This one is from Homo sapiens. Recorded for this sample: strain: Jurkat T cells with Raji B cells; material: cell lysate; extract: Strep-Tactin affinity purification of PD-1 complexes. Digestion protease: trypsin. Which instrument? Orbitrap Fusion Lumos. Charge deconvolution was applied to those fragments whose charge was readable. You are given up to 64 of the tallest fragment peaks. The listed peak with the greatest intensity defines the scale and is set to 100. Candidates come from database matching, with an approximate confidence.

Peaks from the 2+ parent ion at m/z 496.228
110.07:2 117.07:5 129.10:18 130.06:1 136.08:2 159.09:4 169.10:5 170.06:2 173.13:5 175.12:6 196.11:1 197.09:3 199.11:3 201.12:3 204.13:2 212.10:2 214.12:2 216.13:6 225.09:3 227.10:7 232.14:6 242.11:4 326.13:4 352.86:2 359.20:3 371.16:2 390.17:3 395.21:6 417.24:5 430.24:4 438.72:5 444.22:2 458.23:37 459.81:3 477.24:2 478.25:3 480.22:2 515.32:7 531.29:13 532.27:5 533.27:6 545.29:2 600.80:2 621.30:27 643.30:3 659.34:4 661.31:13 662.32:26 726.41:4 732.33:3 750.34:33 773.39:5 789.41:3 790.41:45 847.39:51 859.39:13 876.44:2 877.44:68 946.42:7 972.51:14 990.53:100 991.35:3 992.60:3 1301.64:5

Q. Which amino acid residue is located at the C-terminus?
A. It is arginine (R).

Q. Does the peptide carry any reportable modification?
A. Yes. To report: carbamidomethylation on the N-terminus.

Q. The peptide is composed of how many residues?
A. Length: 8 residues.

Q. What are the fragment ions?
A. y1 +R at 175.12 | y2 +G at 232.14 | y4 +PE at 458.23 | y5 +Y at 621.30 | y6 +E at 750.34 | y7 +P at 847.39 | b2 +[+57.0215]-SP at 242.11 | b3 +E at 371.16 | y6-H2O at 732.33 | a1 at 117.07 | a2 at 214.12 | int(PEY) at 390.17 | imm(Y) at 136.08

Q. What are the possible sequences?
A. [+57.0215]-SPEYPEGR, probability 90%

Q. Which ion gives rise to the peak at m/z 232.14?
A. It is y2 at m/z 232.14: the last 2 residues (GR), charge 1+.

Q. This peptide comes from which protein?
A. Acetyl-CoA carboxylase 1 (ACACA, Q13085), residues 1668 to 1675.